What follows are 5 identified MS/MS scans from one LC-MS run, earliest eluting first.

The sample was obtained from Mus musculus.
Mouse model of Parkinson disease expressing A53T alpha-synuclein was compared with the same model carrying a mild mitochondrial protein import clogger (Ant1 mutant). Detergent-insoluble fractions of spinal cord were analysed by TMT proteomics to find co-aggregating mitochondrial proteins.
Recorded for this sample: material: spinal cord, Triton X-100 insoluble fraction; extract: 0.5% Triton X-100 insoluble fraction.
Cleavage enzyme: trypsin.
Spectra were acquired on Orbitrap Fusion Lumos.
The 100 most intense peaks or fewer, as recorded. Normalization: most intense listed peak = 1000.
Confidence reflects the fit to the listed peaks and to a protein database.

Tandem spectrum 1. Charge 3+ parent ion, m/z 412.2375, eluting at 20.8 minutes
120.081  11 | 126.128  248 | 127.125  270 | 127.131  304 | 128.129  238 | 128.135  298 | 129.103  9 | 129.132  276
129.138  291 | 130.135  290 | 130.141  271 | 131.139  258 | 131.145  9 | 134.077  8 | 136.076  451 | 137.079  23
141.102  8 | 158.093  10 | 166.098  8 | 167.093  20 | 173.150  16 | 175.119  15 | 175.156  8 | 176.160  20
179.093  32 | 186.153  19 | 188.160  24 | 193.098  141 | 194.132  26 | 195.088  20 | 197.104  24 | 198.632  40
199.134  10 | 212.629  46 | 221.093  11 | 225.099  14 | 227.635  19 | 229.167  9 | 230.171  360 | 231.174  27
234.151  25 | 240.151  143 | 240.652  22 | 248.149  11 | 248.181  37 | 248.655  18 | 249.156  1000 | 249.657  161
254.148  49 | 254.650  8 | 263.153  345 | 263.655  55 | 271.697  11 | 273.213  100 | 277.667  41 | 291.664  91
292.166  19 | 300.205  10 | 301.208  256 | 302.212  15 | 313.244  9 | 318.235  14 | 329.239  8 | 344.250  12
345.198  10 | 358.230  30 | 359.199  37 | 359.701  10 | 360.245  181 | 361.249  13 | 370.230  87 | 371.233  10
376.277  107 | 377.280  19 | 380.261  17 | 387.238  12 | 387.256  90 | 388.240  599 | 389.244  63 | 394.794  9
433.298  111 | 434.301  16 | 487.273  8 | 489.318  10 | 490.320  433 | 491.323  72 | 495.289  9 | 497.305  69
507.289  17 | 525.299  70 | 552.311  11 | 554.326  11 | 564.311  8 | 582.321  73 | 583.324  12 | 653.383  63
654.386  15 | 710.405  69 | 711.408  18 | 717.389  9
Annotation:
126.128 reporter
127.125 reporter
127.131 reporter
128.129 reporter
128.135 reporter
129.132 reporter
129.138 reporter
130.135 reporter
130.141 reporter
131.139 reporter
131.145 reporter
136.076 imm(Y)
137.079 imm(Y) M+1
167.093 int. HG-28
193.098 int. GY-28
195.088 int. HG
197.104 int. SH-28
221.093 int. GY
225.099 int. SH
230.171 intact tag
231.174 intact tag M+1
254.148 b3-18^2
254.650 b3-18^2 M+1
263.153 b3^2
263.655 b3^2 M+1
273.213 a1
291.664 b4^2
292.166 b4^2 M+1
301.208 b1
302.212 b1 M+1
360.245 a2
361.249 a2 M+1
370.230 b2-18
371.233 b2-18 M+1
376.277 y1
377.280 y1 M+1
388.240 b2
389.244 b2 M+1
433.298 y2
434.301 y2 M+1
490.320 y3
491.323 y3 M+1
497.305 a3
507.289 b3-18
525.299 b3
554.326 a4
564.311 b4-18
582.321 b4
583.324 b4 M+1
653.383 y4
654.386 y4 M+1
710.405 y5
711.408 y5 M+1
Peptide: [TMT6plex]-ASHGYGGK[TMT6plex] - firm
Monoisotopic mass: 1233.6872 Da
Bond coverage: 7 of 7
Source protein: Src substrate cortactin (Cttn, Q60598)
Residues: 80-87
Order taken from the database: none

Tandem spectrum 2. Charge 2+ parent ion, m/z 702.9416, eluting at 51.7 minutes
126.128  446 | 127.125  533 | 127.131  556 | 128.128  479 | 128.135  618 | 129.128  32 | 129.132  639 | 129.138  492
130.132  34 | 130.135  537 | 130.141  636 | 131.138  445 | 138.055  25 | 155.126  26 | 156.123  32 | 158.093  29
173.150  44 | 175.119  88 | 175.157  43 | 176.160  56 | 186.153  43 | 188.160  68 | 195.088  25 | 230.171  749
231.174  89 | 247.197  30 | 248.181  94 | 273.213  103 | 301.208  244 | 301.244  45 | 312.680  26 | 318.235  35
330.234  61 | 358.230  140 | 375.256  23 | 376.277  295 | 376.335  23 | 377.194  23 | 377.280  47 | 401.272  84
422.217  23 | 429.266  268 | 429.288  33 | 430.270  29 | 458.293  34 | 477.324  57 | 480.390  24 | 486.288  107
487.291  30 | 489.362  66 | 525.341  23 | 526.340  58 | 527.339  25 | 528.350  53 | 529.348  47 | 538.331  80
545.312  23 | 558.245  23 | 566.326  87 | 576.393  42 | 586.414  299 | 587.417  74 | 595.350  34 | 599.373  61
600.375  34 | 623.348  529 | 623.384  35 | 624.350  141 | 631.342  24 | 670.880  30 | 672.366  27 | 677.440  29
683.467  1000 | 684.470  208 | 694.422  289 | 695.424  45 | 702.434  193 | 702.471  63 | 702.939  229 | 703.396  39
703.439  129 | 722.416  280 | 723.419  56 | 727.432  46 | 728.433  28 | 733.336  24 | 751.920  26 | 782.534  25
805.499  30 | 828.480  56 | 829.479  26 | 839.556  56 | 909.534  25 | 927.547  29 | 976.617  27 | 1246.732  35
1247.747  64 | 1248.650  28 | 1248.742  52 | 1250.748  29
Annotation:
126.128 reporter
127.125 reporter
127.131 reporter
128.128 reporter
128.135 reporter
129.128 reporter
129.132 reporter
129.138 reporter
130.132 reporter
130.135 reporter
130.141 reporter
131.138 reporter
195.088 int. HG
230.171 intact tag
231.174 intact tag M+1
273.213 a1
301.208 b1
376.277 y1
377.280 y1 M+1
401.272 a2
422.217 int. QHGV
429.266 b2
430.270 b2 M+1
489.362 y2
538.331 a3
566.326 b3
586.414 y3
587.417 y3 M+1
595.350 a4
623.348 b4
624.350 b4 M+1
683.467 y4
684.470 y4 M+1
694.422 p-17^2
702.939 p^2
703.439 p^2 M+1
722.416 b5
723.419 b5 M+1
782.534 y5
839.556 y6
976.617 y7
Peptide: [TMT6plex]-AQHGVPPLK[TMT6plex] - firm
Monoisotopic mass: 1403.8655 Da
Bond coverage: 8 of 8
Source protein: Golgi-associated plant pathogenesis-related protein 1 (Glipr2, Q9CYL5)
Residues: 22-30
Order taken from the database: none

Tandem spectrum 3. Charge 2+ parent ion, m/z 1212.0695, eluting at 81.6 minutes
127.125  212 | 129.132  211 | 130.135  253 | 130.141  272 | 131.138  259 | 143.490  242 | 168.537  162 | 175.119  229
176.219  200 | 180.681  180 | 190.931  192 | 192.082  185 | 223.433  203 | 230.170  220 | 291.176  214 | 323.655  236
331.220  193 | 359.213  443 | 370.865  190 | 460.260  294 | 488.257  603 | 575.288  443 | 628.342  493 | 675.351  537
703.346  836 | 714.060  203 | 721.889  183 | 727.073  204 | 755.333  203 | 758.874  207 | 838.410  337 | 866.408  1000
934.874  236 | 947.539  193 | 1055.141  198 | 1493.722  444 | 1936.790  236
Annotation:
127.125 reporter
129.132 reporter
130.135 reporter
130.141 reporter
131.138 reporter
175.119 y1
230.170 intact tag
331.220 a1
359.213 b1
460.260 a2
488.257 b2
575.288 b3
628.342 y5-64
675.351 a4
703.346 b4
838.410 a5
866.408 b5
1493.722 y14-64
Peptide: [TMT6plex]-EESQYPLGGPEAEDQM[Oxidation]LER - good
Monoisotopic mass: 2422.1161 Da
Bond coverage: 6 of 18
Source protein: Nestin (Nes, Q6P5H2)
Residues: 658-676
Order taken from the database: P6-E18

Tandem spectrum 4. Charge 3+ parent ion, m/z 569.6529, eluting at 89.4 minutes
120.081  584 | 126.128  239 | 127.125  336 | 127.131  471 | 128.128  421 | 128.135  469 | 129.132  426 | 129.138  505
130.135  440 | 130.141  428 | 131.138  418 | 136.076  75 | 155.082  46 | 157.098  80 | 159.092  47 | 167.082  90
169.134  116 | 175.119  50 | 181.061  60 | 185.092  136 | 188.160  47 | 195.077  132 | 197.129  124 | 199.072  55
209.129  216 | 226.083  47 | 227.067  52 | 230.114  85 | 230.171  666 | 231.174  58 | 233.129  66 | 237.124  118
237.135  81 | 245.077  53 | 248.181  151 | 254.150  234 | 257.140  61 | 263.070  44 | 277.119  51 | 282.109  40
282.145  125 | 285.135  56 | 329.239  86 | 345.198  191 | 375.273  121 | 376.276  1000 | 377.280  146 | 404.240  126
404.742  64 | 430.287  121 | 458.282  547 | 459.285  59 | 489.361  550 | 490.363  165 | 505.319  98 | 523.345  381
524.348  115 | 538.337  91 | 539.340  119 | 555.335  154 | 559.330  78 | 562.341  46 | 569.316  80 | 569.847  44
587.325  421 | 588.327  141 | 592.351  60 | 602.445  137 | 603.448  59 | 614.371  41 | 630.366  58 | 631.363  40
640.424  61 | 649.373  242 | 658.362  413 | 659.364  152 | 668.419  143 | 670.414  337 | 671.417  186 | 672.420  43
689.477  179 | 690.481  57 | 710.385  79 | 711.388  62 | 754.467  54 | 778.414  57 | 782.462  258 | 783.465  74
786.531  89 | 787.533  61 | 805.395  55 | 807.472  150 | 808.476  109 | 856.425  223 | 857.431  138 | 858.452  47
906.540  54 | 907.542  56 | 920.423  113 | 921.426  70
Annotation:
120.081 imm(F)
126.128 reporter
127.125 reporter
127.131 reporter
128.128 reporter
128.135 reporter
129.132 reporter
129.138 reporter
130.135 reporter
130.141 reporter
131.138 reporter
230.171 intact tag
231.174 intact tag M+1
329.239 b1
376.276 y1
377.280 y1 M+1
430.287 a2
458.282 b2
459.285 b2 M+1
505.319 y2
555.335 b3
592.351 y3
631.363 y4-18
640.424 a4
649.373 y4
668.419 b4
754.467 a5
778.414 y5
782.462 b5
783.465 b5 M+1
Peptide: [TMT6plex]-VEPLNFEGSEK[TMT6plex] - firm
Monoisotopic mass: 1705.9292 Da
Bond coverage: 10 of 10
Source protein: Beta-hexosaminidase subunit beta (Hexb, P20060)
Residues: 445-455
Order taken from the database: none

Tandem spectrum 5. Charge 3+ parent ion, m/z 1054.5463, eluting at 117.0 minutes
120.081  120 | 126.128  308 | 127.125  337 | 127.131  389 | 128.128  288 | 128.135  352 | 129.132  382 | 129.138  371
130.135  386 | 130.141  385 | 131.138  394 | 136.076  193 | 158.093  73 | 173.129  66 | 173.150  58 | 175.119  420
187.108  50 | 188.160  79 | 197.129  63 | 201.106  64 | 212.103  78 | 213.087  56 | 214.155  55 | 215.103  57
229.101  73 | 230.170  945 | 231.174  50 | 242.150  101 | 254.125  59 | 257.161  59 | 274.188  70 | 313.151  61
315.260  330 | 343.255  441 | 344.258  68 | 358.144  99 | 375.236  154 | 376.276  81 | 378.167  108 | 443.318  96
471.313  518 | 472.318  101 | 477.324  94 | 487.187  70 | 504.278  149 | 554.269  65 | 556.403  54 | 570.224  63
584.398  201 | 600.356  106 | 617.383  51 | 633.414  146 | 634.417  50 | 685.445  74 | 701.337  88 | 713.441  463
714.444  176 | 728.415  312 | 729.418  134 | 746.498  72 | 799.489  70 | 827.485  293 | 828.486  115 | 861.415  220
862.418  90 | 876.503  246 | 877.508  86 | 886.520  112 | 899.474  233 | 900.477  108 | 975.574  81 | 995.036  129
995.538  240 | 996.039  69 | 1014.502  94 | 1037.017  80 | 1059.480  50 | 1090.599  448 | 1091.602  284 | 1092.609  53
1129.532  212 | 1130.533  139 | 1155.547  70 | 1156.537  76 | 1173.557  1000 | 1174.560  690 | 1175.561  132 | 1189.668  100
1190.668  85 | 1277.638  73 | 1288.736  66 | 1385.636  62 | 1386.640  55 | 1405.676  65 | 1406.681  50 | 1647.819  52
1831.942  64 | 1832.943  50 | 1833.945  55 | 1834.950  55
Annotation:
120.081 imm(F)
126.128 reporter
127.125 reporter
127.131 reporter
128.128 reporter
128.135 reporter
129.132 reporter
129.138 reporter
130.135 reporter
130.141 reporter
131.138 reporter
136.076 imm(Y)
158.093 y1-17
175.119 y1
187.108 int. VD-28
201.106 int. PM-28
212.103 int. PN
213.087 int. PD
214.155 int. QL-28
215.103 int. VD
229.101 int. PM
230.170 intact tag
231.174 intact tag M+1
242.150 int. QL
257.161 y2-17
274.188 y2
313.151 int. PNT
315.260 a1
343.255 b1
344.258 b1 M+1
358.144 int. PME
375.236 y3
378.167 int. YVD
443.318 a2
471.313 b2
472.318 b2 M+1
487.187 int. PMEE
504.278 y4
556.403 a3
584.398 b3
685.445 a4
713.441 b4
714.444 b4 M+1
861.415 y7
862.418 y7 M+1
876.503 b5
877.508 b5 M+1
975.574 b6
995.036 b15^2
995.538 b15^2 M+1
996.039 b15^2 M+2
1059.480 y9-17
1090.599 b7
1091.602 b7 M+1
1092.609 b7 M+2
1155.547 y10-18
1156.537 y10-17
1173.557 y10
1174.560 y10 M+1
1175.561 y10 M+2
1189.668 b8
1190.668 b8 M+1
1288.736 b9
1385.636 y12
1386.640 y12 M+1
Peptide: [TMT6plex]-LQLEYVDVVFANRPDPNTPMEETVR - firm
Monoisotopic mass: 3160.6066 Da
Bond coverage: 16 of 24
Source protein: Voltage-gated potassium channel subunit beta-2 (Kcnab2, P62482)
Residues: 147-171
Order taken from the database: F10-R13, P14-D15, P16-T18, P19-E21